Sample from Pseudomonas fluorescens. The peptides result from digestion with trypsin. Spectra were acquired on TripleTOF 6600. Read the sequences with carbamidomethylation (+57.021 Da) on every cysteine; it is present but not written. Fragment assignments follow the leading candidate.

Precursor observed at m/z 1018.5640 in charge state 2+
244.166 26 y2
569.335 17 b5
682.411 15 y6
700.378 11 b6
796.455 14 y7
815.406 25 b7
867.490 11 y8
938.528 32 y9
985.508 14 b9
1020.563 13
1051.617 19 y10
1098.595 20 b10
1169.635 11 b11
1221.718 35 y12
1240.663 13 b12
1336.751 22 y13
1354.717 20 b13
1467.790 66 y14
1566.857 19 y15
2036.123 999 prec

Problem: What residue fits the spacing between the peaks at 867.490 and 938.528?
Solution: That is a gap of 71.038, so it matches alanine (A) (residue mass 71.037).

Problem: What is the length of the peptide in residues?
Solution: Length: 19 residues.

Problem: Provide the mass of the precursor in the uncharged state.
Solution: Taking the proton mass 1.00728 off the m/z and then multiplying by 2 gives 2035.113 Da.

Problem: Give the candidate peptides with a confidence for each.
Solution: VKNQVMDGLLAANPIEVPK, very strong, 99%

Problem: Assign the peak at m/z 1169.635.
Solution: m/z 1169.635 is identified as b11, representing the first 11 residues (VKNQVMDGLLA), charge 1+.

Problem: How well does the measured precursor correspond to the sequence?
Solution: By calculation the m/z is 1018.5641, which means an error of -0.1 ppm.